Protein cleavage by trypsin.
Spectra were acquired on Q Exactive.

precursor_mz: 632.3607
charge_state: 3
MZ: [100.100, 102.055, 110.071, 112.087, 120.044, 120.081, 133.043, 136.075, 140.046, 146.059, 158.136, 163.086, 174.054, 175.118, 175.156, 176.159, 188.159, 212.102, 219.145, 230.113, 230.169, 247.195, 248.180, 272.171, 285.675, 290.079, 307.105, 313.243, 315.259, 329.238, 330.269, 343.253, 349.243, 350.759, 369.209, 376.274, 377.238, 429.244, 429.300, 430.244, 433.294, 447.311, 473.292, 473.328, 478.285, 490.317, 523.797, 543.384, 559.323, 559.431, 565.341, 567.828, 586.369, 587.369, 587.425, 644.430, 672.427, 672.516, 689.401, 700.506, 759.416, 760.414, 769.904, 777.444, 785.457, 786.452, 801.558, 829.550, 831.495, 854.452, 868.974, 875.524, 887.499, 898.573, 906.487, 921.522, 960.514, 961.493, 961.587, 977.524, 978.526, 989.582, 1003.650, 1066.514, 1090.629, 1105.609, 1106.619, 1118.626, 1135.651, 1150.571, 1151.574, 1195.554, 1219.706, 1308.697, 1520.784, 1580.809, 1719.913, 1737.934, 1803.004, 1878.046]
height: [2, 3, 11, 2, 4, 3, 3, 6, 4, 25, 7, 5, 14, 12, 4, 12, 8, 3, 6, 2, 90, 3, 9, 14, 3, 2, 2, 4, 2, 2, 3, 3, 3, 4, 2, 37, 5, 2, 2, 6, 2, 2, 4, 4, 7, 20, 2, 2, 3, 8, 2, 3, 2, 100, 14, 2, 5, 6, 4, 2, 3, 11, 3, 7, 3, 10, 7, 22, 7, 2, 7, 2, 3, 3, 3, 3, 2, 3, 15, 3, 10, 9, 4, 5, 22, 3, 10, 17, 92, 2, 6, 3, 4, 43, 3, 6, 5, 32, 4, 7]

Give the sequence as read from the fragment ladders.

A precursor at m/z 632.3607 with charge 3+ means a neutral mass of 1894.060 Da.

Starting from water plus a proton (19.018), the y series reads from the C-terminus:
y1 376.274: +357.256 = K(+229.16)
y2 490.317: +114.043 = N
y3 587.369: +97.052 = P
y4 777.444: +190.075 = W(+3.99)
y5 906.487: +129.043 = E
y6 1066.514: +160.027 = C(+57.02)
y7 1195.554: +129.040 = E
Going from the last y ion to the whole peptide (MH+): 699.51 = a gap (could be K(+229.16) + L/I, after taking off the terminal +229.16, in either order)

b series, read from the N-terminus, starting from a proton (1.007):
b1 587.425: +586.418 = K(+229.16) with the terminal +229.16
b2 700.506: +113.081 = L/I
b3 829.550: +129.044 = E
b4 989.582: +160.032 = C(+57.02)
b5 1118.626: +129.044 = E
b6 1308.697: +190.071 = W(+3.99)
From the final b ion to the whole peptide (MH+ minus water): 568.36 = a gap (residues unknown)

The spectrum is assigned to (+229.16)-K(+229.16)LEC(+57.02)EW(+3.99)PNK(+229.16), calculated mass 1894.059 Da. The mass differences alone cannot distinguish L from I.

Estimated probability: 90%
Peak assignments: 376.274 [y1+] | 490.317 [y2+] | 587.369 [y3+] | 777.444 [y4+] | 906.487 [y5+] | 1066.514 [y6+] | 1195.554 [y7+] | 587.425 [b1+] | 700.506 [b2+] | 350.759 [b2++] | 829.550 [b3+] | 989.582 [b4+] | 1118.626 [b5+] | 1308.697 [b6+] | 473.292 [y2-NH3+] | 285.675 [y3-NH3++] | 559.431 [a1+] | 672.516 [a2+] | 801.558 [a3+] | 961.587 [a4+] | 1090.629 [a5+] | 102.055 [imm E] | 133.043 [imm C(cam)] | 230.169 [whole tag]